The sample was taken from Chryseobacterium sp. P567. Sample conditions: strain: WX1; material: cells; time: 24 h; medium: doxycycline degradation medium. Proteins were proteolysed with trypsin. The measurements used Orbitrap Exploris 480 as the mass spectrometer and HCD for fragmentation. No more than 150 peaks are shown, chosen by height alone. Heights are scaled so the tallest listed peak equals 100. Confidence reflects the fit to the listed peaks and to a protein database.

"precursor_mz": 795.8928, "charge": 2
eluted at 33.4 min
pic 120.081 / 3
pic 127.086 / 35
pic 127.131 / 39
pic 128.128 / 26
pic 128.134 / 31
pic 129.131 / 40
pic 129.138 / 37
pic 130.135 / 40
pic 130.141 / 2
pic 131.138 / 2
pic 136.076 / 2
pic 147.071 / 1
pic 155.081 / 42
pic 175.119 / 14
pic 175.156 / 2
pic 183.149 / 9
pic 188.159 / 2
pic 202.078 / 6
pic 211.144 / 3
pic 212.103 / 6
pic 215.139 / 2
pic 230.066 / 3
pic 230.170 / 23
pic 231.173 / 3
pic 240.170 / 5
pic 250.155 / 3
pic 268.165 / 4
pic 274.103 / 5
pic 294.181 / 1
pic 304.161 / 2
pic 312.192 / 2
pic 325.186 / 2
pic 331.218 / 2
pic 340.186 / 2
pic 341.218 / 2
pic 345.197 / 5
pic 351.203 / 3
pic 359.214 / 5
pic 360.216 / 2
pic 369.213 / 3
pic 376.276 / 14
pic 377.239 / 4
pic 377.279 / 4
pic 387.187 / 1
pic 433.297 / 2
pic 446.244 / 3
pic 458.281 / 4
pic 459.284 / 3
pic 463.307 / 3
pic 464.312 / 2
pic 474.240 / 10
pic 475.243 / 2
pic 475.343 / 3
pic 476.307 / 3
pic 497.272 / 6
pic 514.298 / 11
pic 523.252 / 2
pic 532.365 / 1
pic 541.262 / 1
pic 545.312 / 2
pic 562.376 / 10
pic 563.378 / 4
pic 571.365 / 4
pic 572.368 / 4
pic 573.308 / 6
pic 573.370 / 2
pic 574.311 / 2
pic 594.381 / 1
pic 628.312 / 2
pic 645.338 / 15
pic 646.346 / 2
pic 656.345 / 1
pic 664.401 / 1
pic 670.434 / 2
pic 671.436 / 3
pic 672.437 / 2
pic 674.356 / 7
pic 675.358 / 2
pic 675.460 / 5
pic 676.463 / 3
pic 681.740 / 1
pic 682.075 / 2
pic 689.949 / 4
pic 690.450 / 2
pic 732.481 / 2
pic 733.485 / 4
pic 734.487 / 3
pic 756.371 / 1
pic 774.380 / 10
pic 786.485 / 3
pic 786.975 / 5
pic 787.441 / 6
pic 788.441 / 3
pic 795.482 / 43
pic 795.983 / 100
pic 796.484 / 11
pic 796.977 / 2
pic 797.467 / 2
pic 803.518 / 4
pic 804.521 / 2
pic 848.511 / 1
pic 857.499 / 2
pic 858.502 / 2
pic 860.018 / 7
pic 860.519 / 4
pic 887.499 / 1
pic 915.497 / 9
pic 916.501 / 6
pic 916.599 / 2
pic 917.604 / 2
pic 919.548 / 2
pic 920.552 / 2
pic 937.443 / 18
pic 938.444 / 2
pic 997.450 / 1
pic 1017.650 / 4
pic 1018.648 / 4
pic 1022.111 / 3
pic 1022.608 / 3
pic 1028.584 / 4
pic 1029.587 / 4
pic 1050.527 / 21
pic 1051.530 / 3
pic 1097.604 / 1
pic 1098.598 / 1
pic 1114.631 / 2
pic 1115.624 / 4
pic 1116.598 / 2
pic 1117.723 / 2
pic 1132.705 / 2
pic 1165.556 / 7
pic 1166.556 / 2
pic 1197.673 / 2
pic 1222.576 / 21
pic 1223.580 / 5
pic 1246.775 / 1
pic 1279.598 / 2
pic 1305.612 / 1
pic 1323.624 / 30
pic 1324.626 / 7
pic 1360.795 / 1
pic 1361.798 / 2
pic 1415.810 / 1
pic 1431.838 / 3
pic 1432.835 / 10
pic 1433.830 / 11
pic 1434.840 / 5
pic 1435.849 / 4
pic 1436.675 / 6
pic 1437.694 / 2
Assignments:
| m/z | ion |
|---|---|
| 127.131 | reporter ion |
| 128.128 | reporter ion |
| 128.134 | reporter ion |
| 129.131 | reporter ion |
| 129.138 | reporter ion |
| 130.135 | reporter ion |
| 130.141 | reporter ion |
| 131.138 | reporter ion |
| 136.076 | imm. Y |
| 155.081 | b2 |
| 175.119 | y1 |
| 183.149 | int. PI-CO |
| 211.144 | int. PI |
| 215.139 | int. IT |
| 240.170 | a3 |
| 250.155 | b3-H2O |
| 268.165 | b3 |
| 274.103 | int. TGD |
| 294.181 | int. PIT-H2O |
| 304.161 | y2 |
| 312.192 | int. PIT |
| 340.186 | int. PLE |
| 341.218 | a4 |
| 351.203 | b4-H2O |
| 369.213 | b4 |
| 387.187 | int. ITGD |
| 497.272 | y4-NH3 |
| 514.298 | y4 |
| 523.252 | b6-H2O |
| 541.262 | b6 |
| 628.312 | y5-NH3 |
| 645.338 | y5 |
| 646.346 | y5 isotope |
| 756.371 | y6-H2O |
| 774.380 | y6 |
| 937.443 | y7 |
| 938.444 | y7 isotope |
| 1050.527 | y8 |
| 1051.530 | y8 isotope |
| 1165.556 | y9 |
| 1166.556 | y9 isotope |
| 1222.576 | y10 |
| 1223.580 | y10 isotope |
| 1305.612 | y11-H2O |
| 1323.624 | y11 |
| 1324.626 | y11 isotope |
Best hit: GPITGDLYEMPLER
How sure: secure, 99%
Other candidates: n/a
Modifications: none
Chemical formula: C70H111N17O23S
Theoretical neutral mass: 1589.7759 Da
Share of listed intensity explained: 48%
Backbone bonds with an ion: 11 of 13
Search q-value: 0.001
Neutral mass: 1589.771 Da
Order not shown by the fragments: G1-P2, P11-L12